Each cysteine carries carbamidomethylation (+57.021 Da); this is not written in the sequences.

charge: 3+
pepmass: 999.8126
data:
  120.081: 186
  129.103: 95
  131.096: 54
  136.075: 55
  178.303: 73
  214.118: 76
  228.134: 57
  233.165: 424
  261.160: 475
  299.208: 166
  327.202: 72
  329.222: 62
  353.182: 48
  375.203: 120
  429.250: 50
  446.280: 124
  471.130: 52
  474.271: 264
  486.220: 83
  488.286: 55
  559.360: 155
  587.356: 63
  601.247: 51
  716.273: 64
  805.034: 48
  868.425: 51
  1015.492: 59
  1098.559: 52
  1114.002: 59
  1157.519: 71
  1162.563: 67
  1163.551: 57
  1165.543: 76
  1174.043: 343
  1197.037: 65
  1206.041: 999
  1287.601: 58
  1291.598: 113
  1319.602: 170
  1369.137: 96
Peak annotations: nothing assigned
Peptide call: none found
Observed mass: 2996.416 Da

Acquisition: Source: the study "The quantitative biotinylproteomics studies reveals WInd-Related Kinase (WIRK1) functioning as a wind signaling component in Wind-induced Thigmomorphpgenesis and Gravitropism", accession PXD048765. The biological source of the sample is Arabidopsis thaliana. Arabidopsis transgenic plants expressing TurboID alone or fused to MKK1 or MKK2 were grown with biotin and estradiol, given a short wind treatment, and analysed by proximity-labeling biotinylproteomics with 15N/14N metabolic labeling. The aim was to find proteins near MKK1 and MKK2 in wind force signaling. Aerial tissue urea extraction, streptavidin enrichment of biotinylproteins, SDS-PAGE in-gel trypsin digestion, streptavidin enrichment of biotinylpeptides, C18 nanoLC, Orbitrap Fusion Lumos, HCD, data-dependent acquisition. Experimental condition: material: aerial parts; treatment: wind 4 m/s for 5 min; genotype: MKK2-TurboID transgenic. Data were collected on Orbitrap Fusion Lumos.